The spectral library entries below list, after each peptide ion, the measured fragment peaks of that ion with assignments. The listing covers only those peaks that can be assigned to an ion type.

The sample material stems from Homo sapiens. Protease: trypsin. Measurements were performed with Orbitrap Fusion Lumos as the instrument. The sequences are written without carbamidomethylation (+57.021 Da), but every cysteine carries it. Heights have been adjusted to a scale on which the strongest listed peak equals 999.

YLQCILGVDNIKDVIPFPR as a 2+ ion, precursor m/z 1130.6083
246.126;47 = internal CI-CO
249.159;141 = a2
272.170;69 = y2
274.121;48 = internal CI
277.153;102 = b2
289.096;115 = internal QC
387.205;49 = b3-H2O
402.180;135 = internal LQC
405.213;166 = b3
419.238;49 = y3
444.226;41 = internal CILG
515.267;57 = internal LQCI
516.292;586 = y4
565.243;181 = b4
629.376;179 = y5
678.324;141 = b5
728.444;247 = y6
843.467;212 = y7
928.512;53 = y16++
929.006;78 = y16++ iso1
971.564;222 = y8
984.024;79 = y17-NH3++
992.531;58 = y17++
1049.075;47 = y18++
1198.692;288 = y10
1313.717;463 = y11
1412.792;176 = y12
1452.770;55 = y13-NH3
1469.806;999 = y13
1582.891;597 = y14
1695.967;137 = y15
1856.010;138 = y16
ID confidence: 0.99

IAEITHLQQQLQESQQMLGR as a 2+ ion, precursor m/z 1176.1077
185.129;169 = b2
637.368;205 = a6
647.351;375 = b6-H2O
665.356;497 = b6
778.448;479 = b7
819.404;349 = y7
906.499;369 = b8
912.464;236 = y15++
948.454;238 = y8
962.989;232 = y16++
1076.505;323 = y9
1167.597;391 = precursor-NH3++
1189.595;346 = y10
1317.643;309 = y11
1445.716;657 = y12
1556.730;359 = y13-NH3
1573.764;999 = y13
1686.859;602 = y14
ID confidence: 0.99